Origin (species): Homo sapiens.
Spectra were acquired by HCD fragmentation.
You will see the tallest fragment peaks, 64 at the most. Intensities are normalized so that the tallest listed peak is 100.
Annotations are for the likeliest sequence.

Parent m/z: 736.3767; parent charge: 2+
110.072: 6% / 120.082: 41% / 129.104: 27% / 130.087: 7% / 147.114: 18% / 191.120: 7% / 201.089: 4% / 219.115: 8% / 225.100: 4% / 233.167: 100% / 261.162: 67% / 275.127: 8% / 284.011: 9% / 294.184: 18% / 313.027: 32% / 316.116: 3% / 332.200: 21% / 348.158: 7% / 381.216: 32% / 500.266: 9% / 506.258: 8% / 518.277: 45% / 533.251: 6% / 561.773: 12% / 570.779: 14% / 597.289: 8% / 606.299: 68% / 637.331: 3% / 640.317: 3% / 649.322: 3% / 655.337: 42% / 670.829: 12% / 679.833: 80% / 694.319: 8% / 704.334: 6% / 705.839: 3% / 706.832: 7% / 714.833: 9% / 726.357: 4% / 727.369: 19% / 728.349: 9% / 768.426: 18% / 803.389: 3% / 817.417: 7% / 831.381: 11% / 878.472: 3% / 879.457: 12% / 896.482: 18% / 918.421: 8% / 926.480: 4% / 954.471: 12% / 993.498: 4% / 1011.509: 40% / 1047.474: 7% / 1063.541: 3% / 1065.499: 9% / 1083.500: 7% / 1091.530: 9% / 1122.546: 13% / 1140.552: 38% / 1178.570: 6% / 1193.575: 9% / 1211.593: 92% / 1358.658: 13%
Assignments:
y1 +K 147.11
y2 +F 294.18
y3 +S 381.22
y4 +H 518.28
y5 +H 655.34
y6 +L 768.43
y7 +Q 896.48
y8 +D 1011.51
y8^2 506.26
y9 +E 1140.55
y9^2 570.78
y10 +A 1211.59
y10^2 606.30
y11 +F 1358.66
y11^2 679.83
b2 +IF 261.16
b3 +A 332.20
b6 +EDQ 704.33
b7 +L 817.42
b8 +H 954.47
b9 +H 1091.53
b10 +S 1178.57
y1-H2O 129.10
y1-NH3 130.09
y4-H2O 500.27
y5-H2O 637.33
y7-H2O 878.47
y7-NH3 879.46
y8-H2O 993.50
y9-H2O 1122.55
y9-H2O^2 561.77
y10-H2O 1193.58
y10-H2O^2 597.29
y11-H2O^2 670.83
a2 233.17
a8 926.48
a9 1063.54
precursor-H2O^2 727.37
int FA-CO 191.12
int AE 201.09
int FA 219.12
int HS 225.10
int HH 275.13
int AED 316.12
int FAE 348.16
H immonium 110.07
F immonium 120.08
Possible identities:
#1 IFAEDQLHHSFK (almost certain)
Chemical formula: C68H98N18O19
Theoretical neutral mass: 1470.7256 Da
Protein's organism: Homo sapiens
Residues whose order the peaks leave open: none